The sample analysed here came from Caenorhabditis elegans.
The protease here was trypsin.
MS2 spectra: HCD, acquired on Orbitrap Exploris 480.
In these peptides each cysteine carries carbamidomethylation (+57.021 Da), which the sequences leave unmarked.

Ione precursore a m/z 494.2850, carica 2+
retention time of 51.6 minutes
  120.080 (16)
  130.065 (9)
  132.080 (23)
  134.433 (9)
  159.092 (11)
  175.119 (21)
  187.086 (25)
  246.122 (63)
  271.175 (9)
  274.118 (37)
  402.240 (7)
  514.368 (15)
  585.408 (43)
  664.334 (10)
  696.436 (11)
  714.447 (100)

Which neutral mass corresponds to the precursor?
Take the m/z, subtract 1.00728, multiply what remains by 2, and you get 986.555 Da.

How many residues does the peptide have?
The peptide is 8 residues long.

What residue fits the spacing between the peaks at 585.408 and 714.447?
Measured gap 129.039 versus residue mass 129.043: a match to glutamate (E).

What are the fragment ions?
175.119 = y(1); 514.368 = y(4); 585.408 = y(5); 714.447 = y(6); 274.118 = b(2); 271.175 = y(2)-NH3; 696.436 = y(6)-H2O; 246.122 = a(2); 159.092 = Imm-W

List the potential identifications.
1. SWEALILR	99%

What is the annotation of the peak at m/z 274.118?
At m/z 274.118: b(2), corresponding to the first 2 residues (SW), charge 1+.

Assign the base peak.
m/z 714.447 represents y(6), namely the last 6 residues (EALILR), charge 1+.

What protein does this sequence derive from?
Separin homolog sep-1 (sep-1, G5ED39), residues 857 to 864.

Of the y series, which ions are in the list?
y1, y4, y5 and y6.